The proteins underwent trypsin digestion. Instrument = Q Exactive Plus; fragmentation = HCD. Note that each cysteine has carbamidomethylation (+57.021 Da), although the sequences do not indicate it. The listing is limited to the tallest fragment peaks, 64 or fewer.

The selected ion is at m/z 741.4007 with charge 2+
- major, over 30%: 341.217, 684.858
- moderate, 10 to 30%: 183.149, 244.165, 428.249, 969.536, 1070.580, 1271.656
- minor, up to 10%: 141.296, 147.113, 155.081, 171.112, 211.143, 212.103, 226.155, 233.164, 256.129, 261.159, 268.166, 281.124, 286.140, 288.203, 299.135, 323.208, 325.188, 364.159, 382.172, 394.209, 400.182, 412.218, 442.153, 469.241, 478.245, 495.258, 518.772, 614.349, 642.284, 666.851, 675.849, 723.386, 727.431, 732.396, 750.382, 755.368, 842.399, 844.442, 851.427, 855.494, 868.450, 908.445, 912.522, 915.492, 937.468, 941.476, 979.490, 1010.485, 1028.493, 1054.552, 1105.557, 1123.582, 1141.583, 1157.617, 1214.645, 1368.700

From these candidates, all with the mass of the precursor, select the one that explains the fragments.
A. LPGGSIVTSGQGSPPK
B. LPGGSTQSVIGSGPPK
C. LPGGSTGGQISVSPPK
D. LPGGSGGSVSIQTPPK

Candidate C: LPGGSTGGQISVSPPK.

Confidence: very strong, 99%
Matched peaks: y1+ (147.113), int PG (155.081), a2+ (183.149), b2+ (211.143), int PGG (212.103), y2-H2O+ (226.155), y2+ (244.165), b3+ (268.166), int PGGS (299.135), y3-H2O+ (323.208), b4+ (325.188), y3+ (341.217), b5-H2O+ (394.209), int PGGST (400.182), b5+ (412.218), y4+ (428.249), b6-H2O+ (495.258), y6+ (614.349), y15-H2O++ (675.849), y15++ (684.858), y7+ (727.431), precursor-H2O++ (732.396), b9+ (755.368), b10-NH3+ (851.427), y8+ (855.494), b10+ (868.450), y9+ (912.522), b11-H2O+ (937.468), y10+ (969.536), b12+ (1054.552), y11+ (1070.580), b13-H2O+ (1123.582), b13+ (1141.583), y12+ (1157.617), y13+ (1214.645), y14+ (1271.656), y15+ (1368.700)